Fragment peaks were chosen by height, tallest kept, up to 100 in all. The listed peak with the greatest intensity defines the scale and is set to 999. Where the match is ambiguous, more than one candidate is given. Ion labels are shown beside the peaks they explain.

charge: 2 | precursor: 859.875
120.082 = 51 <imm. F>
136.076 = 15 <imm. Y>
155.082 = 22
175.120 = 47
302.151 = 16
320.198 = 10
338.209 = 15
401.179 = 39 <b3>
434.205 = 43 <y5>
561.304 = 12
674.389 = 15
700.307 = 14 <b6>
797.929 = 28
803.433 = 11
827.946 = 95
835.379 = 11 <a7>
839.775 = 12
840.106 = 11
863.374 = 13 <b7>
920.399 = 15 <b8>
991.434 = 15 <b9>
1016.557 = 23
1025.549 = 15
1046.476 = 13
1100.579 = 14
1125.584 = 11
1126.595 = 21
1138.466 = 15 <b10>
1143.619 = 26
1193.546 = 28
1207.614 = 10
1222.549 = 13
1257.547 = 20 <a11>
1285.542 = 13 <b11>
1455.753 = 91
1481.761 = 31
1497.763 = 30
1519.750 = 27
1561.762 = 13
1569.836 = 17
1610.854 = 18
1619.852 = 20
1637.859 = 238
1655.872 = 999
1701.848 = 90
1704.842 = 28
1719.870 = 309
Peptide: REDPMAYGAM[Oxidation]FPGFGG 0.90
Mods: oxidation on M10 | Elemental formula: C76H107N19O23S2 | Explained intensity: 10% | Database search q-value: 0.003 | Species: Homo sapiens | Neutral mass: 1717.735 Da | Order taken from the database: R1-D3, P4-A6, P12-G16

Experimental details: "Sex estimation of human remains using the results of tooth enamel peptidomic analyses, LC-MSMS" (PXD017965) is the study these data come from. The sample is from Homo sapiens. The study tests whether LC-MS/MS peptidomics of tooth enamel can estimate the sex of human remains by detecting X- and Y-chromosome amelogenin peptides. Teeth from 23 individuals of different archaeological age, preservation state and tooth generation (deciduous and permanent) were acid-etched and analysed. Two teeth were etched three times in succession; the others were etched once. The sample: material: tooth enamel (archaeological remains). Which protease was used? None; the peptides were measured undigested. Measurements were performed with Q Exactive as the instrument.